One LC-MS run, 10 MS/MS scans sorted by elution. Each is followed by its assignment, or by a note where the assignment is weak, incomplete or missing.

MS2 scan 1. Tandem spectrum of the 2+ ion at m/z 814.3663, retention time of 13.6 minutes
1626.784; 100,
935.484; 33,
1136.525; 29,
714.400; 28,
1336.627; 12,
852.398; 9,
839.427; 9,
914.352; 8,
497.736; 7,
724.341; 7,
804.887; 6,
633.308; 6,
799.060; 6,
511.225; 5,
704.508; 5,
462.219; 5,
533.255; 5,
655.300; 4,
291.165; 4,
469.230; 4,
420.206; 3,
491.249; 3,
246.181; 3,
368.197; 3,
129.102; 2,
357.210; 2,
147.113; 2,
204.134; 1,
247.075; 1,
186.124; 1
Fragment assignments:
- 147.113: y1
- 246.181: y2
- 714.400: y6
- 247.075: b2
- 129.102: y1-H2O
- 357.210: y3-H2O
Best match: MDGTENEHPEIEVK
Probability correct: 90%
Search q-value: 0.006
Source protein: Protein disulfide-isomerase (PDI, O48949)
Measured neutral mass: 1626.718 Da

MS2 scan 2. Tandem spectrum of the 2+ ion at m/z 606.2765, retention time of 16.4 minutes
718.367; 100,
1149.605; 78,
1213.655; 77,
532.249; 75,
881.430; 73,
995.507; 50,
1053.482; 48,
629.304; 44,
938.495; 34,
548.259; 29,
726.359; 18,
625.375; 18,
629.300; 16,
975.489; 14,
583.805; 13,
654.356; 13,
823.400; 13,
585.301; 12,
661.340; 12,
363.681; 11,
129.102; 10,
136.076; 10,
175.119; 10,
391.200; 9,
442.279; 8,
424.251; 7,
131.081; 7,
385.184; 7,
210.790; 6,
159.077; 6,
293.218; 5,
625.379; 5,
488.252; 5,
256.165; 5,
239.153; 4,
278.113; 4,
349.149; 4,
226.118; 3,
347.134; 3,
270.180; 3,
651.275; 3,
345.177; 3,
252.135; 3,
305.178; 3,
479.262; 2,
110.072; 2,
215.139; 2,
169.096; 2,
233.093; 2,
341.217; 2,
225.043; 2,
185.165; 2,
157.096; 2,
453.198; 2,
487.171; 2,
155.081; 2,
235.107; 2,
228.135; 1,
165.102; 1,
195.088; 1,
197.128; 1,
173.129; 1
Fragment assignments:
- 175.119: y1
- 548.259: y5
- 661.340: y6
- 718.367: y7
- 881.430: y8
- 1053.482: y10
- 159.077: b2
- 131.081: a2
- 228.135: GLG internal
- 391.200: YGLG internal
- 136.076: Imm-Y
Best match: SAGDYGLGC[Carbamidomethyl]GVR
Probability correct: 99%
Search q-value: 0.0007
Source protein: Chloroplast RNase J variant 1 (RNJ1, B2YFW5)
Measured neutral mass: 1210.538 Da

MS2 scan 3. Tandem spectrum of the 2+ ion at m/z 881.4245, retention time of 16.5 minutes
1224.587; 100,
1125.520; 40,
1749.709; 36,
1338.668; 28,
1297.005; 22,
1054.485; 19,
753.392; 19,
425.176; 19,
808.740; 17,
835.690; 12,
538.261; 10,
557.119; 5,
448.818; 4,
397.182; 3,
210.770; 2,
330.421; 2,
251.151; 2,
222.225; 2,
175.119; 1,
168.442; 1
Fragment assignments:
- 175.119: y1
- 753.392: y7
- 1054.485: y10
- 1125.520: y11
- 1224.587: y12
- 425.176: b4
- 538.261: b5
- 397.182: a4
- 251.151: HI internal
Best match: TGEHIVAGEDIYGGTSR
Probability correct: 90%
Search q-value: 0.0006
Source protein: cysteine-S-conjugate beta-lyase (CHLRE_16g669550v5, A0A2K3CUB3)
Measured neutral mass: 1760.834 Da

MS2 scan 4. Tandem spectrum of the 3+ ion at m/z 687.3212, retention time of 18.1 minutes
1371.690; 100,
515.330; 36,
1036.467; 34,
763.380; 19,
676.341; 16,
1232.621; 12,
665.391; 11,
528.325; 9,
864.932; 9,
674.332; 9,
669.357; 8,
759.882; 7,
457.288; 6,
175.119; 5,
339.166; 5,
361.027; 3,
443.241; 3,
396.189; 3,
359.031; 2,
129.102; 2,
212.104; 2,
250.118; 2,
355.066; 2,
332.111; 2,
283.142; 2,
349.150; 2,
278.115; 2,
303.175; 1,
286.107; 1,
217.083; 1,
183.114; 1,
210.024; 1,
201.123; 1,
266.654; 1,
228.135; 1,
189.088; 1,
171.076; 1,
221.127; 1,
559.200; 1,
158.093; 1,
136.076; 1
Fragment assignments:
- 457.288: y4
- 528.325: y5
- 665.391: y6
- 1232.621: y11
- 674.332: y12++
- 864.932: y16++
- 217.083: b2
- 332.111: b3
- 129.102: y1-H2O
- 189.088: a2
- 136.076: Imm-Y
Best match: TDDPNAVDYGEFAHAPGRK
Probability correct: 90%
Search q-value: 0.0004
Source protein: Dynamin-related GTPase (CHLRE_05g245950v5, A0A2K3DS62)
Measured neutral mass: 2058.942 Da

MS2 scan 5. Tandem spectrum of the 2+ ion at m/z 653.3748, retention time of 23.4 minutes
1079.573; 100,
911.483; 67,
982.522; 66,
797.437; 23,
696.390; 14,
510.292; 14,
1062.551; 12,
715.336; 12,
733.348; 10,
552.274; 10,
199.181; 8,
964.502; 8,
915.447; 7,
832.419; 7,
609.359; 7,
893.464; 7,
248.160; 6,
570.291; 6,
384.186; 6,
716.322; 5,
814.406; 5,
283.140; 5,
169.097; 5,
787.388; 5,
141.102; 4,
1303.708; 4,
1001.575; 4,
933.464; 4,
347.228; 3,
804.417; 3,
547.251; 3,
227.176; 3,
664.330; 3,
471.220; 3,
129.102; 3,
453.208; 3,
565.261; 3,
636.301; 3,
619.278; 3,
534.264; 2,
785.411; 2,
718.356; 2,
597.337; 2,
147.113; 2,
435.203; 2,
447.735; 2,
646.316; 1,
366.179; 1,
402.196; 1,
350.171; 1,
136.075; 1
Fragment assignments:
- 147.113: y1
- 248.160: y2
- 347.228: y3
- 510.292: y4
- 609.359: y5
- 696.390: y6
- 797.437: y7
- 911.483: y8
- 982.522: y9
- 1079.573: y10
- 227.176: b2
- 129.102: y1-H2O
- 893.464: y8-H2O
- 447.735: y8-NH3++
- 964.502: y9-H2O
- 1062.551: y10-NH3
- 199.181: a2
- 141.102: PA-CO internal
- 169.097: PA internal
- 283.140: PAN internal
- 350.171: SVY internal
- 384.186: PANT internal
- 402.196: NTSV internal
- 471.220: PANTS internal
- 570.291: PANTSV internal
- 136.075: Imm-Y
Best match: ILPANTSVYVTK
Probability correct: 99%
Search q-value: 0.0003
Source protein: Uncharacterized protein (CHLRE_06g272850v5, A8HVP7)
Measured neutral mass: 1304.735 Da

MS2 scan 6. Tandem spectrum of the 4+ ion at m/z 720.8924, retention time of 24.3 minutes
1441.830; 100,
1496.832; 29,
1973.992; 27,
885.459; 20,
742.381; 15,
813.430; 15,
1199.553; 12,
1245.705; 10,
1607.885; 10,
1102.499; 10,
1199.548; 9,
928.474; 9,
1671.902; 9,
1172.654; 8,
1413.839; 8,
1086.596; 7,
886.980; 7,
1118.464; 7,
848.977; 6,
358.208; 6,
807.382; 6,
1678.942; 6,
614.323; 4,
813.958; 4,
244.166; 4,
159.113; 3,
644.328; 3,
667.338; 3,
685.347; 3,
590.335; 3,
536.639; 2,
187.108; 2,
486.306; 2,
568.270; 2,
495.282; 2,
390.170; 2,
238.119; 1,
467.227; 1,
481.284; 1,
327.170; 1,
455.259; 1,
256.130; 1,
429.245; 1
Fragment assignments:
- 358.208: y3
- 429.245: y4
- 614.323: y6
- 742.381: y8
- 813.430: y9
- 1245.705: b13
- 1441.830: b15
- 481.284: b15+++
- 848.977: b18++
- 1607.885: b17-H2O
- 1678.942: b18-H2O
- 1413.839: a15
- 159.113: VS-CO internal
- 187.108: VS internal
- 238.119: PSA-H2O internal
- 256.130: PSA internal
Best match: RPAGNKPLPVSAGPVPSAAASAAAGAANAPNK
Probability correct: 90%
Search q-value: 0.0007
Source protein: RRM domain-containing protein (CHLRE_13g566700v5, A0A2K3CZB9)
Measured neutral mass: 2879.540 Da

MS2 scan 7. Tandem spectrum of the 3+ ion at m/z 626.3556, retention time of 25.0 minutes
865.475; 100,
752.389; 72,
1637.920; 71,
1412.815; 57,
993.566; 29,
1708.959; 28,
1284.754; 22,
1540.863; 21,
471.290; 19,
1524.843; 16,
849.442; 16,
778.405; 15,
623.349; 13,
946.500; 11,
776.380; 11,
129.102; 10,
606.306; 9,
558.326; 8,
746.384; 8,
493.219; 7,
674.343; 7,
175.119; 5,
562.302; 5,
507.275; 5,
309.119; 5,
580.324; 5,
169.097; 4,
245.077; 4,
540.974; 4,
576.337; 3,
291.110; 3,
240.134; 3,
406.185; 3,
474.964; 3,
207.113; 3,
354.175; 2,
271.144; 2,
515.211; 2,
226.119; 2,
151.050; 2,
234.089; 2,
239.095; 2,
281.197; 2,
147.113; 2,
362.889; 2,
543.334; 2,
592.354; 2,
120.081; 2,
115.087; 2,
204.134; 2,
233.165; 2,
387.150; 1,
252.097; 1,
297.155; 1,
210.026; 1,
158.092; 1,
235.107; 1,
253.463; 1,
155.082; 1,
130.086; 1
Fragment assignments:
- 175.119: y1
- 580.324: y6
- 1284.754: y12
- 1412.815: y14
- 1540.863: y15
- 1637.920: y16
- 1708.959: y17
- 169.097: b2
- 240.134: b3
- 158.092: y1-NH3
- 576.337: b12-H2O++
- 226.119: GAP internal
- 297.155: APQ internal
- 354.175: APQG internal
Best match: APAPQGAPLRLPQGPPPGR
Probability correct: 90%
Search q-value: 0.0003
Source protein: Uncharacterized protein (CHLRE_13g603850v5, A0A2K3D1B5)
Measured neutral mass: 1876.045 Da

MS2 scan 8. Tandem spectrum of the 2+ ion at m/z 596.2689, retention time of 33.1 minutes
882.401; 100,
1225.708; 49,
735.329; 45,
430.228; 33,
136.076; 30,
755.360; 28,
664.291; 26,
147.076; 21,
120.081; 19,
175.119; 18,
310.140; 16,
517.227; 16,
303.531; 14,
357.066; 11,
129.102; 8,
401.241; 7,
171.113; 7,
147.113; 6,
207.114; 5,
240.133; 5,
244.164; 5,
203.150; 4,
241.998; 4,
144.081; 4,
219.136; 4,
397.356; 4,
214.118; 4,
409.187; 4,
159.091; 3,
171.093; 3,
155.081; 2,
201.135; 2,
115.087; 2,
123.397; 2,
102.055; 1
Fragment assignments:
- 147.076: y1
- 310.140: y2
- 517.227: b5
- 664.291: b6
- 735.329: b7
- 882.401: b8
- 102.055: Imm-E
- 120.081: Imm-F
- 136.076: Imm-Y
Best match: KGDSEFAFYQ
Probability correct: 99%
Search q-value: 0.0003
Source protein: 26S proteasome regulatory subunit 6B homolog (CHLRE_09g402450v5, A0A2K3DCQ1)
Measured neutral mass: 1190.523 Da

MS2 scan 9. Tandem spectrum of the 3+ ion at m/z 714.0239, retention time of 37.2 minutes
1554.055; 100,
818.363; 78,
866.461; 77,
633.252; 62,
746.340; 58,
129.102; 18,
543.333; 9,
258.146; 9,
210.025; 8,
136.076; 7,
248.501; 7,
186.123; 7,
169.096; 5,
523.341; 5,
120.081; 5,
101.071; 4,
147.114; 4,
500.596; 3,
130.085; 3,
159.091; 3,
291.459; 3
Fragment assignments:
- 147.114: y1
- 866.461: y8
- 186.123: b2
- 818.363: b7
- 129.102: y1-H2O
- 130.085: y1-NH3
- 258.146: y2-H2O
- 169.096: b2-NH3
- 633.252: PEYQD internal
- 746.340: PEYQDL internal
- 101.071: Imm-Q
- 120.081: Imm-F
- 136.076: Imm-Y
Best match: GKPEYQDLQNTGTTFLAEK
Probability correct: 60%
Measured neutral mass: 2139.050 Da

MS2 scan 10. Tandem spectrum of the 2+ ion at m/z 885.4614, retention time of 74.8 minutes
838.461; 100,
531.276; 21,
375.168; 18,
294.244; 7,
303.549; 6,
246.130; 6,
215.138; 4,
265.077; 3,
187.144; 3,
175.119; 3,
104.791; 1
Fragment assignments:
- 531.276: y5
- 838.461: y8
- 215.138: b2
- 375.168: b3
- 187.144: a2
Best match: TLC[Carbamidomethyl]LPFEAPPLPEGTK
Probability correct: 90%
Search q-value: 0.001
Source protein: proline--tRNA ligase (CHLRE_10g429100v5, A0A2K3D9Q8)
Measured neutral mass: 1768.908 Da

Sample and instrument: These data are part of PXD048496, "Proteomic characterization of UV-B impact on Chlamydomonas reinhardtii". Organism(s): Chlamydomonas reinhardtii. Experimental condition: material: cells, membrane-enriched pellet; treatment: control (UV-B blocked); time: 16 h; medium: High Salt Medium. Digest: trypsin. Data were collected on Q Exactive HF.